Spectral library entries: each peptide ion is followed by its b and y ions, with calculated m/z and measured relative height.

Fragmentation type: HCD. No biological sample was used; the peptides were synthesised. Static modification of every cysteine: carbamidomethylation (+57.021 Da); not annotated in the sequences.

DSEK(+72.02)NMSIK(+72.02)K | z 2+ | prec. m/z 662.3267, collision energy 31
147.113	999	y1
203.066	254	b2
332.109	7	b3
347.229	894	y2
389.158	127	b6²⁺
460.313	145	y3
489.216	216	b8²⁺
496.776	110	y7²⁺
532.225	196	b4
547.345	425	y4
589.274	6	b9²⁺
678.385	439	y5
792.428	695	y6
864.340	10	b7
992.544	488	y7
1121.587	212	y8
1177.541	7	b9

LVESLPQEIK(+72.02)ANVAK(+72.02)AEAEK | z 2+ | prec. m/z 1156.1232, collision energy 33
147.113	226	y1
213.160	999	b2
342.202	658	b3
347.193	396	y3
429.234	465	b4
547.272	646	y5
747.388	260	y6
818.425	477	y7
917.494	161	y8
918.509	212	b16²⁺
1031.537	397	y9
1102.574	576	y10
1302.690	557	y11
1415.774	230	y12
1769.928	462	y15

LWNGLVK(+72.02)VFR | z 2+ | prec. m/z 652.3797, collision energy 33
175.119	91	y1
300.171	176	b2
322.187	59	y2
414.214	18	b3
421.256	66	y3
471.235	27	b4
621.372	156	y4
720.440	261	y5
833.524	99	y6
890.546	337	y7
1004.589	999	y8
1190.668	62	y9

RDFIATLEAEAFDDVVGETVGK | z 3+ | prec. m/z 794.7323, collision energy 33
147.113	142	y1
204.134	591	y2
272.135	32	b2
303.203	236	y3
352.690	66	b6²⁺
404.250	451	y4
409.232	137	b7²⁺
419.204	51	b3
473.753	361	b8²⁺
509.272	166	b9²⁺
532.288	241	b4
533.293	174	y5
573.793	92	b10²⁺
590.314	831	y6
603.325	327	b5
609.312	47	b11²⁺
689.383	622	y7
704.373	668	b6
788.451	134	y8
817.457	670	b7
903.478	294	y9
946.499	999	b8
1017.536	481	b9
1018.505	562	y10
1146.579	631	b10
1165.573	436	y11
1217.616	414	b11
1236.611	196	y12
1364.684	37	b12
1365.653	114	y13
1436.690	52	y14
1479.711	37	b13
1594.738	184	b14

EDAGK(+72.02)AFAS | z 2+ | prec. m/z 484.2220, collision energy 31
106.050	999	y1
177.087	695	y2
245.077	159	b2
287.129	143	b5²⁺
316.114	74	b3
322.648	58	b6²⁺
326.669	10	y6²⁺
395.193	84	y4
396.182	32	b7²⁺
573.251	375	b5
644.289	694	b6
652.330	71	y6
791.357	230	b7
862.394	311	b8

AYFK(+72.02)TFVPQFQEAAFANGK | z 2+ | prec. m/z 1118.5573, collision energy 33
147.113	43	y1
204.134	68	y2
235.108	180	b2
318.177	131	y3
382.176	150	b3
389.214	144	y4
536.283	174	y5
582.292	102	b4
607.320	174	y6
678.357	179	y7
683.340	62	b5
807.400	70	y8
830.408	37	b6
929.477	25	b7
935.458	31	y9
1082.526	102	y10
1307.638	999	y12
1406.706	100	y13
1553.775	52	y14
1654.822	66	y15

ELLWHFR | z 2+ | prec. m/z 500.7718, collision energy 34
175.119	418	y1
243.134	406	b2
322.187	378	y2
323.166	143	y4²⁺
379.708	92	y5²⁺
459.246	819	y3
645.326	999	y4
758.410	687	y5
871.494	35	y6

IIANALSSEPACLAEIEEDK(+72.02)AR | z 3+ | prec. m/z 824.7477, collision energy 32
175.119	999	y1
227.175	521	b2
246.156	295	y2
298.213	153	b3
410.196	105	y6²⁺
412.255	139	b4
446.272	458	y3
466.738	129	y7²⁺
483.293	331	b5
531.259	71	y8²⁺
561.299	589	y4
596.377	196	b6
683.409	100	b7
690.342	619	y5
770.441	101	b8
819.384	743	y6
851.901	115	y14²⁺
899.483	326	b9
932.468	625	y7
938.933	73	y16²⁺
996.536	23	b10
1061.511	410	y8
1067.573	357	b11
1132.548	416	y9
1245.632	61	y10
1340.688	15	b13
1476.700	21	y12

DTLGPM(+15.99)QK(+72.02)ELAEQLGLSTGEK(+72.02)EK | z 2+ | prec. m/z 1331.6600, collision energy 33
147.113	135	y1
330.166	319	b3
387.187	255	b4
476.271	602	y3
605.314	231	y4
662.336	548	y5
759.334	230	b7
763.383	546	y6
850.414	999	b15²⁺
850.415	999	y7
963.499	228	y8
1020.521	916	y9
1133.605	445	y10
1390.706	356	y12
1461.743	411	y13
1574.827	209	y14

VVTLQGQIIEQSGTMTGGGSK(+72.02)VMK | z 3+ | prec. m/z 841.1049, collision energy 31
147.113	862	y1
199.144	541	b2
278.153	373	y2
289.173	81	y4²⁺
300.192	351	b3
377.222	114	y3
413.276	182	b4
468.745	50	y9²⁺
577.338	55	y4
656.815	10	y13²⁺
664.370	85	y5
720.845	33	y14²⁺
726.414	230	b7
778.413	291	y7
835.434	999	y8
839.499	320	b8
841.908	529	y16²⁺
936.482	833	y9
952.583	128	b9
990.990	19	y19²⁺
1067.522	192	y10
1081.625	98	b10
1111.561	4	y21²⁺
1168.570	99	y11
1225.592	525	y12
1312.624	125	y13
1353.737	8	b13
1440.682	7	y14
1454.785	28	b14
1682.809	27	y16

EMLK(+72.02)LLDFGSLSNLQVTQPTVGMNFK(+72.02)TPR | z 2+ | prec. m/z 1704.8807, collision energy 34
175.119	163	y1
261.090	287	b2
272.172	434	y2
373.219	205	y3
574.291	267	b4
834.447	313	y6
1022.509	472	y8
1319.678	999	y11
1319.692	999	b11

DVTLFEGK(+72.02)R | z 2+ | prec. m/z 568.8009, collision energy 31
175.119	399	y1
215.103	418	b2
316.150	287	b3
354.687	51	y5²⁺
411.229	118	y6²⁺
429.234	58	b4
432.257	370	y3
461.753	29	y7²⁺
561.299	394	y4
576.303	28	b5
708.367	999	y5
762.367	17	b7
821.452	327	y6
922.499	411	y7
962.483	19	b8